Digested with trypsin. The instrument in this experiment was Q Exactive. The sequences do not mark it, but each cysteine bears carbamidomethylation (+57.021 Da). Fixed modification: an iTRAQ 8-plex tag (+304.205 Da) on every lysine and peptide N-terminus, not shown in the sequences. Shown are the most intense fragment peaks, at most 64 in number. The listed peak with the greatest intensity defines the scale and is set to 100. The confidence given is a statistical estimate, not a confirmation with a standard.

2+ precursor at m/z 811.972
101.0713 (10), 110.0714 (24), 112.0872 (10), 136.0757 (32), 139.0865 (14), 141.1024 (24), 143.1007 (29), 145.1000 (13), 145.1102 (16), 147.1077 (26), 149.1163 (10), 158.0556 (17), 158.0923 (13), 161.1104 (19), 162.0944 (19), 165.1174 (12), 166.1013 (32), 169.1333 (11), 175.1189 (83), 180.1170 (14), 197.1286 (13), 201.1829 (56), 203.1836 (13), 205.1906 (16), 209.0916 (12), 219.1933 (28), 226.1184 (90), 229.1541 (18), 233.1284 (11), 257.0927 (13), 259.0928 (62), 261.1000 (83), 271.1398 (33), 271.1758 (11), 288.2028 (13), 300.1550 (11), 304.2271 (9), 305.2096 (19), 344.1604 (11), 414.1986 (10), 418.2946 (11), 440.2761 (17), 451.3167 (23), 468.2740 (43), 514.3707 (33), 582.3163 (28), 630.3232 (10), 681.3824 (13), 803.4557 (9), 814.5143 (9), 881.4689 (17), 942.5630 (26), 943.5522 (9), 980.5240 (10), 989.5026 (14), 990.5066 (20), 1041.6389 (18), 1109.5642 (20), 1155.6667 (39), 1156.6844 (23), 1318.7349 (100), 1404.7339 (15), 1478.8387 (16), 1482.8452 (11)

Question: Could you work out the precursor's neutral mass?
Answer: Evaluating 2 × (m/z − 1.00728) gives 1621.929 Da.

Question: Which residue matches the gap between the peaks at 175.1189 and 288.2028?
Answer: The spacing of 113.0839 matches leucine or isoleucine (L/I), whose residue mass is 113.0841.

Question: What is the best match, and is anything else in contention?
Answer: YNVEAVELLIR
ID confidence: 0.99
Close rivals: none found

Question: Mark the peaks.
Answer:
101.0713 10 ?
110.0714 24 ?
112.0872 10 immonium R-NH3
136.0757 32 immonium Y
139.0865 14 ?
141.1024 24 ?
143.1007 29 ?
145.1000 13 ?
145.1102 16 ?
147.1077 26 ?
149.1163 10 ?
158.0556 17 ?
158.0923 13 y1-NH3
161.1104 19 ?
162.0944 19 ?
165.1174 12 ?
166.1013 32 ?
169.1333 11 ?
175.1189 83 y1
180.1170 14 ?
197.1286 13 ?
201.1829 56 ?
203.1836 13 ?
205.1906 16 ?
209.0916 12 ?
219.1933 28 ?
226.1184 90 ?
229.1541 18 ?
233.1284 11 ?
257.0927 13 ?
259.0928 62 ?
261.1000 83 ?
271.1398 33 ?
271.1758 11 y2-NH3
288.2028 13 y2
300.1550 11 int. VEA
304.2271 9 ?
305.2096 19 cleaved tag
344.1604 11 ?
414.1986 10 int. NVEA
418.2946 11 ?
440.2761 17 a1
451.3167 23 ?
468.2740 43 b1
514.3707 33 y4
582.3163 28 b2
630.3232 10 ?
681.3824 13 b3
803.4557 9 precursor-NH3(2+)
814.5143 9 ?
881.4689 17 b5
942.5630 26 y8
943.5522 9 ?
980.5240 10 b6
989.5026 14 ?
990.5066 20 ?
1041.6389 18 y9
1109.5642 20 b7
1155.6667 39 y10
1156.6844 23 ?
1318.7349 100 b9-NH3
1404.7339 15 ?
1478.8387 16 ?
1482.8452 11 ?

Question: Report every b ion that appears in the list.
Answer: b1, b2, b3, b5, b6 and b7.

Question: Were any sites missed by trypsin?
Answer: No missed sites.